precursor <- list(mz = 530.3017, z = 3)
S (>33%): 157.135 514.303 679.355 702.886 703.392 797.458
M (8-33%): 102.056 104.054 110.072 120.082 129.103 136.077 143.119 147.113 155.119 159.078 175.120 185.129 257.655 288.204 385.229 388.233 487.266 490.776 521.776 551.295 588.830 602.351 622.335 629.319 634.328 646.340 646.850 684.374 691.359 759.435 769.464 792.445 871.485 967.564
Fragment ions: 136.077 immonium Y, 157.135 a2, 175.120 y1, 185.129 b2, 388.233 y3, 551.295 y4, 588.830 y10++, 622.335 y5, 646.340 y11++, 679.355 y6, 684.374 b6, 702.886 y12++, 703.392 y12++ iso1, 759.435 y13++, 769.464 a7, 792.445 y7, 797.458 b7, 967.564 b9
Suggested sequence: ALIDRDLLGAYVNR
Chance of being right: 99%
Molecular formula: C70H117N21O21
Calculated monoisotopic mass: 1587.8733 Da
Mass error: +6.3 ppm
Share of listed intensity explained: 62%
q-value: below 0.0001
Neutral mass: 1587.883 Da

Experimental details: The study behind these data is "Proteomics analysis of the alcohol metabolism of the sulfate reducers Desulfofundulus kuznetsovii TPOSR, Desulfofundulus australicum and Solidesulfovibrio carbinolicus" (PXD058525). Peptides were generated by digestion with trypsin. Acquisition: HCD on Orbitrap Exploris 480.